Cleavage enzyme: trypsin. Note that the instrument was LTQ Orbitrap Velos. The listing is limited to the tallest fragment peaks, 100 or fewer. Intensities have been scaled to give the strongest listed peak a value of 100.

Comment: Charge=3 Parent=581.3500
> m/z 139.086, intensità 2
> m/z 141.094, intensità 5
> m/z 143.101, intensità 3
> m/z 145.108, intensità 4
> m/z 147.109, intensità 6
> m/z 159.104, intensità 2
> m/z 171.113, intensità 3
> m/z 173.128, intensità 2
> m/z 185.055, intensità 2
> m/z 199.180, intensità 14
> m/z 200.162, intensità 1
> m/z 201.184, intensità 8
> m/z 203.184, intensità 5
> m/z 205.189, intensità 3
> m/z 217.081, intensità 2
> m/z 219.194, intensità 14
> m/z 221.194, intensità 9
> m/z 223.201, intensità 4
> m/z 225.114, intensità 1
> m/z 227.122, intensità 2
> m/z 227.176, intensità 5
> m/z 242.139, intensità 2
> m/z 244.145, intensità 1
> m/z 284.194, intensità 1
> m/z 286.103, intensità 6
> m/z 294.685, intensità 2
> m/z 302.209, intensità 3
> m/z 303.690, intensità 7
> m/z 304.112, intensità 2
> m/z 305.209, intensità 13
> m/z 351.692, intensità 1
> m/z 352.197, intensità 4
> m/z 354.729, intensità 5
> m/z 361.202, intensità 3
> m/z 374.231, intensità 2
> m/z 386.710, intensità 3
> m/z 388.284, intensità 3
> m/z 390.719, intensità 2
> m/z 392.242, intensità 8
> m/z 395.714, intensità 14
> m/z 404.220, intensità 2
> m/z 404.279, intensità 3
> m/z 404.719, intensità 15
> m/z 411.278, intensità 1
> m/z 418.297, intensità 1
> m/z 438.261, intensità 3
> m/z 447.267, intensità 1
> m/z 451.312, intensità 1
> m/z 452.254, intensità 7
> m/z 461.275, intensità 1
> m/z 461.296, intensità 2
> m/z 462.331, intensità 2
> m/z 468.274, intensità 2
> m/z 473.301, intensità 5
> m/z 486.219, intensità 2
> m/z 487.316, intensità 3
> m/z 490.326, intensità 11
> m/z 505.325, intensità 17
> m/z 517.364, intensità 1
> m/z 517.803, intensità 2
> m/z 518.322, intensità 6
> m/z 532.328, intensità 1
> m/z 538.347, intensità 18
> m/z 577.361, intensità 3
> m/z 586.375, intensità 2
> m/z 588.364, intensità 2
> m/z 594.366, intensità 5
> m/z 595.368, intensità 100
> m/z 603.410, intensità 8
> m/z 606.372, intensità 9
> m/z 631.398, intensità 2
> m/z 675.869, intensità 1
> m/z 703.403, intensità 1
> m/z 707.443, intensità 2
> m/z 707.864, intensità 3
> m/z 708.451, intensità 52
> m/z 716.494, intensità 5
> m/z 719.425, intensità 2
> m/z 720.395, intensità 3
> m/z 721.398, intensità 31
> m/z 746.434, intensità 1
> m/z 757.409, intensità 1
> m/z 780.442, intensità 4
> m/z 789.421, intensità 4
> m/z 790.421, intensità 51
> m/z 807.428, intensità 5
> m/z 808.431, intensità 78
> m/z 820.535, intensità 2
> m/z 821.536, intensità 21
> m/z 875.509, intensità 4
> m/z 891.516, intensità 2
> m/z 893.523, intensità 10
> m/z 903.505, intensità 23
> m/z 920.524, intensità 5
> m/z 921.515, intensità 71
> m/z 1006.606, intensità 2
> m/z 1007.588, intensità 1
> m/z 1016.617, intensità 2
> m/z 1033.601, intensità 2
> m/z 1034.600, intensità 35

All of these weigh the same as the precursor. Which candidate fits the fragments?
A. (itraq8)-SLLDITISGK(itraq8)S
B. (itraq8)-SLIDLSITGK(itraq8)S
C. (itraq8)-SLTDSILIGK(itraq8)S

It's C: (itraq8)-SLTDSILIGK(itraq8)S. A count of matched b and y ions gives 4 for A, 4 for B and 12 for C.

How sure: strong
Annotated peaks:
171.113 → int IG
199.180 → int IL-CO
217.081 → int TD
227.176 → int IL
284.194 → int LIG
286.103 → int TDS-H2O
304.112 → int TDS
305.209 → cleaved tag
354.729 → y4^2+
392.242 → b1
462.331 → int GK(itraq8)-CO
487.316 → b2-H2O
490.326 → int GK(itraq8)
505.325 → b2
538.347 → y2
577.361 → y3-H2O
588.364 → b3-H2O
595.368 → y3
603.410 → int IGK(itraq8)
606.372 → b3
708.451 → y4
716.494 → int LIGK(itraq8)
721.398 → b4
790.421 → b5-H2O
808.431 → b5
821.536 → y5
893.523 → a6
903.505 → b6-H2O
921.515 → b6
1006.606 → a7
1034.600 → b7